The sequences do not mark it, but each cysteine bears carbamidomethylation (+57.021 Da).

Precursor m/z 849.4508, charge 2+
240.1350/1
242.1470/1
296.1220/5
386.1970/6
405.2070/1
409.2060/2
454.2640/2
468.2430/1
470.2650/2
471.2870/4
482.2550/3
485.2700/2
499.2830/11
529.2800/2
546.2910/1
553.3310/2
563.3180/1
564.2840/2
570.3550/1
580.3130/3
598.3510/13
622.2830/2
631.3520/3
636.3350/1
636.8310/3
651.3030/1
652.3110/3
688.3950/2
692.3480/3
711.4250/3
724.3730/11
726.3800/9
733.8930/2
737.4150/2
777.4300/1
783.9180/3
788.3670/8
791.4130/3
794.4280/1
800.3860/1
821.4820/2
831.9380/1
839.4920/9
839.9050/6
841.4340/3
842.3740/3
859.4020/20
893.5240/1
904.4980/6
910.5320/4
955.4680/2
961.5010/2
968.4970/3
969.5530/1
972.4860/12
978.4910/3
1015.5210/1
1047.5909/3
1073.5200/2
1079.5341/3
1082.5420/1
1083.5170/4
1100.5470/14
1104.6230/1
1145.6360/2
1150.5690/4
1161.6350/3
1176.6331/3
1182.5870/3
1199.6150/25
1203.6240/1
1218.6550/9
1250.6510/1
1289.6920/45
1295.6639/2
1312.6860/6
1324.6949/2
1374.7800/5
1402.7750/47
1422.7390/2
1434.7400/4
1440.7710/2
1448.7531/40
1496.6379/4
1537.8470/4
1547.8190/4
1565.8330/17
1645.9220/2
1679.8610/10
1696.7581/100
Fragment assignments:
1402.7750,b15
1289.6920,b14
1199.6150,y12
859.4020,y9
1565.8330,b16
1100.5470,y11
598.3510,b6
972.4860,y10
499.2830,b5
1218.6550,b13
839.4920,b8
788.3670,y8
1312.6860,y13
386.1970,b4
1374.7800,a15
296.1220,y2
1083.5170,y11-NH3
910.5320,b9
1547.8190,b16-H2O
1537.8470,a16
471.2870,a5
1161.6350,b12
842.3740,y9-NH3
1047.5909,b10
636.8310,b14-NH3++
1182.5870,y12-NH3
482.2550,b5-NH3
1440.7710,y14
1295.6639,y13-NH3
409.2060,y3
955.4680,y10-NH3
821.4820,b8-H2O
636.3350,b14-H2O++
1104.6230,b11
777.4300,y15++
242.1470,int(LQ)
570.3550,a6
651.3030,y7
240.1350,b3-H2O
Top hit: GSLQIVQIAHGGGALYN
Est. probability: 99%
Precursor mass error: -1.5 ppm | Share of listed intensity explained: 53% | Species: Periconia digitata | Observed mass: 1696.887 Da | Order taken from the database: G1-S2

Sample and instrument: The sample derives from Periconia digitata. Recorded for this sample: strain: Y3 (CNCM I-4278); material: mycelium. The protease here was trypsin. Spectra from timsTOF Pro.